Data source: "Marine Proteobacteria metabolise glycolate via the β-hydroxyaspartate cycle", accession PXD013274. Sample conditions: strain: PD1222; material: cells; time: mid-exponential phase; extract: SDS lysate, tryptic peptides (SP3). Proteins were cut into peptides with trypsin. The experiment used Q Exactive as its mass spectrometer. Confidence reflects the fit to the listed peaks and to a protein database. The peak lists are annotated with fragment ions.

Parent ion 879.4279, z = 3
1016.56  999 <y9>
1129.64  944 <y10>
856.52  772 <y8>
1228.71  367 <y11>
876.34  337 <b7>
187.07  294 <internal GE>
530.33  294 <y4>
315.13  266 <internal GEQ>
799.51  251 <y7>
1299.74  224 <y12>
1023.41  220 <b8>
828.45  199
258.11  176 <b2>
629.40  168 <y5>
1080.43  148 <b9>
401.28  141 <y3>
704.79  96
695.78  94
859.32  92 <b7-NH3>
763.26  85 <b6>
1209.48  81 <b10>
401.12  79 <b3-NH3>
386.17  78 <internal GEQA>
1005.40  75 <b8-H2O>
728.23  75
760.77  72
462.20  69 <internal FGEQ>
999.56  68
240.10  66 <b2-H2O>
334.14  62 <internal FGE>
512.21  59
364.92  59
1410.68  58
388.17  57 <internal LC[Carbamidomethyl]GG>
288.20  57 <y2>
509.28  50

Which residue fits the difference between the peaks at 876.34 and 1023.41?
The spacing comes out at 147.07. That corresponds to phenylalanine (F), residue mass 147.07.

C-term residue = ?
Arginine (R).

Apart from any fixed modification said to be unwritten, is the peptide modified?
Yes, it is modified: carbamidomethylation on C3 and carbamidomethylation on C15.

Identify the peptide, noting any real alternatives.
QEC[Carbamidomethyl]ETDLFGEQAVLC[Carbamidomethyl]GGLVELIR
Estimated confidence: 0.99